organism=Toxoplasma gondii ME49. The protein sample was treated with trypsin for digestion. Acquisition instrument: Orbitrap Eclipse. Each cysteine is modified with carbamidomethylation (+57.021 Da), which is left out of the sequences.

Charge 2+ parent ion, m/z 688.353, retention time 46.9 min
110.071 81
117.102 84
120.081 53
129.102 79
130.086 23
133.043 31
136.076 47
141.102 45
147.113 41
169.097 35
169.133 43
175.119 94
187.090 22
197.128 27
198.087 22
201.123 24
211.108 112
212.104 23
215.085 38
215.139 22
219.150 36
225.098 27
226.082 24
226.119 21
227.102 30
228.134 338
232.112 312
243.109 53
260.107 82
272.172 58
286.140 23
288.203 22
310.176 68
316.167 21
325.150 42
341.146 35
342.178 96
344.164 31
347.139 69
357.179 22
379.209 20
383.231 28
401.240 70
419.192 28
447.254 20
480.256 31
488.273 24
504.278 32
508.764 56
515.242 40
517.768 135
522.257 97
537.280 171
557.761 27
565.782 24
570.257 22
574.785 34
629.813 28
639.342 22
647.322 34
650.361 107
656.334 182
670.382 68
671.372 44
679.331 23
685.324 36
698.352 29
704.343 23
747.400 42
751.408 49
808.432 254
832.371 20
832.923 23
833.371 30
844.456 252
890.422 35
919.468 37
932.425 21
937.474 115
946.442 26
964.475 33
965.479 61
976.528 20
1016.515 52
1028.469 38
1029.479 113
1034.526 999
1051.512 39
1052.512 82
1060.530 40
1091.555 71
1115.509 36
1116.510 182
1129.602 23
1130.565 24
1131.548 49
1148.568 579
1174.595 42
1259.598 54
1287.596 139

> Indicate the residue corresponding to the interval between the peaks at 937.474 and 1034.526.
Taking the difference yields 97.052, in agreement with proline (P), residue mass 97.053.

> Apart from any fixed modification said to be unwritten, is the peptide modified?
No, nothing to report.

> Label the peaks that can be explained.
* 175.119 = y1
* 379.209 = y3
* 480.256 = y4
* 537.280 = y5
* 650.361 = y6
* 751.408 = y7
* 808.432 = y8
* 937.474 = y9
* 1034.526 = y10
* 517.768 = y10++
* 1148.568 = y11
* 574.785 = y11++
* 228.134 = b2
* 342.178 = b3
* 919.468 = y9-H2O
* 1016.515 = y10-H2O
* 508.764 = y10-H2O++
* 1130.565 = y11-H2O
* 1131.548 = y11-NH3
* 565.782 = y11-H2O++
* 1259.598 = y12-NH3
* 629.813 = y12-H2O++
* 211.108 = b2-NH3
* 325.150 = b3-NH3
* 197.128 = internal-TI-H2O
* 212.104 = internal-NP
* 215.139 = internal-TI
* 227.102 = internal-PE
* 243.109 = internal-QN
* 341.146 = internal-NPE
* 120.081 = imm. F

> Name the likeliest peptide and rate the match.
* VQNPEGTIGTGFR (99%)
Further peaks fit a co-eluting peptide: CVSPVM[Oxidation]YPDYK (2+, m/z 687.81): y1 147.113, b2 260.107, y2 310.176, b3 347.139, y4 522.257, y5 685.324, y8 1028.469, y9 1115.509